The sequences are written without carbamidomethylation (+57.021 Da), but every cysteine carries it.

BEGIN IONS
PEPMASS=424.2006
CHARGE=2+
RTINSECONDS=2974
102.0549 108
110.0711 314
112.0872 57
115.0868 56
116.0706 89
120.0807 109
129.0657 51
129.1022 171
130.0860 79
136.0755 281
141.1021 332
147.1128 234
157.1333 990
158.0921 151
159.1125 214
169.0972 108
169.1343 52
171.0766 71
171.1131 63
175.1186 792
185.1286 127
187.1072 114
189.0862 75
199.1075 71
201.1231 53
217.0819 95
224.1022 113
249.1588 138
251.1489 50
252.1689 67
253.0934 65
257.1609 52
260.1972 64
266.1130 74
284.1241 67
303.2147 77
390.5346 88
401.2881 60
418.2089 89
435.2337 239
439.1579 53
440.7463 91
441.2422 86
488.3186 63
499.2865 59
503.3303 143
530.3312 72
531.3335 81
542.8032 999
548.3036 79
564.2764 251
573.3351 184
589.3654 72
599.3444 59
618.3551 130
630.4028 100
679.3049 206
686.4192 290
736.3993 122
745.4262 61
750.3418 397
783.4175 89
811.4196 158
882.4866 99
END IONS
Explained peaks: y1+ +R at 175.1186, y3+ +PY at 435.2337, y4+ +E at 564.2764, y5+ +D at 679.3049, y6+ +A at 750.3418, b2+ +PA at 169.0972, b3+ +D at 284.1241, y1-NH3+ at 158.0921, y3-NH3+ at 418.2089, b3-H2O+ at 266.1130, a2+ at 141.1021, imm(E) at 102.0549, imm(R-NH3) at 112.0872, imm(Y) at 136.0755
Best hit: PADEPYR [98%]
Precursor mass error: -0.6 ppm | Backbone bonds with an ion: 5 of 6 | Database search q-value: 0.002 | Protein match: Glutathione S-transferase (gst, Q1LS12) | Position in protein: 210-216 | Taxon: Cupriavidus metallidurans | Cleavage: one end was not made by the enzyme

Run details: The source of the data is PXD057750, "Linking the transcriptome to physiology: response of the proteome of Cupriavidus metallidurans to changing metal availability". The sample originates from Cupriavidus metallidurans CH34. Recorded for this sample: medium: Tris-buffered mineral salt medium with sodium gluconate. Enzyme: trypsin. Setup: Orbitrap Exploris 480, HCD.